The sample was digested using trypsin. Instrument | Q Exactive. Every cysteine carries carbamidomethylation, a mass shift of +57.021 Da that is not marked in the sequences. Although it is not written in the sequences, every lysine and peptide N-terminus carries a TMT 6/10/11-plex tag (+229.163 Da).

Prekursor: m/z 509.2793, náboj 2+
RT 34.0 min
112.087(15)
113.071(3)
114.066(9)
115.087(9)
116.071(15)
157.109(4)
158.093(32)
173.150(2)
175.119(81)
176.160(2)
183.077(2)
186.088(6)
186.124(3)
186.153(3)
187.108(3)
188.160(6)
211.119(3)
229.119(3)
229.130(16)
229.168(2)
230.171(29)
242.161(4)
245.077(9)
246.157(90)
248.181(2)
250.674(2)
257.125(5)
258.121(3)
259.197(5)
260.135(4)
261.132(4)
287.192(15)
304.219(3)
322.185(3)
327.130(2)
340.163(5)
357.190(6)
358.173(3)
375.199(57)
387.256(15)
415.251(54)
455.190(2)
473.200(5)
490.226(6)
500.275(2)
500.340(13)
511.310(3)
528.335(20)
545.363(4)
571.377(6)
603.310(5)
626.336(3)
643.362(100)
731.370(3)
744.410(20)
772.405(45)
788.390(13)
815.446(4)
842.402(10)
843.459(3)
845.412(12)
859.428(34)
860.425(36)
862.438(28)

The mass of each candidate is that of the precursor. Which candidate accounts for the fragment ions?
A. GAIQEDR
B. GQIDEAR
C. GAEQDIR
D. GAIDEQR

Choose B, GQIDEAR. Ion types: b and y; matched: 3 for A, 11 for B, 3 for C and 3 for D.

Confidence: firm, 99%
Annotated peaks:
| m/z | ion |
|---|---|
| 112.087 | Imm-R-NH3 |
| 157.109 | y1-H2O |
| 158.093 | y1-NH3 |
| 175.119 | y1 |
| 229.119 | int ID |
| 229.130 | y2-NH3 |
| 230.171 | cleaved tag |
| 245.077 | int DE |
| 246.157 | y2 |
| 259.197 | a1 |
| 287.192 | b1 |
| 357.190 | y3-H2O |
| 358.173 | y3-NH3 |
| 375.199 | y3 |
| 387.256 | a2 |
| 415.251 | b2 |
| 473.200 | y4-NH3 |
| 490.226 | y4 |
| 500.275 | precursor-H2O++ |
| 500.340 | a3 |
| 511.310 | b3-NH3 |
| 528.335 | b3 |
| 603.310 | y5 |
| 626.336 | b4-NH3 |
| 643.362 | b4 |
| 731.370 | y6 |
| 744.410 | a5 |
| 772.405 | b5 |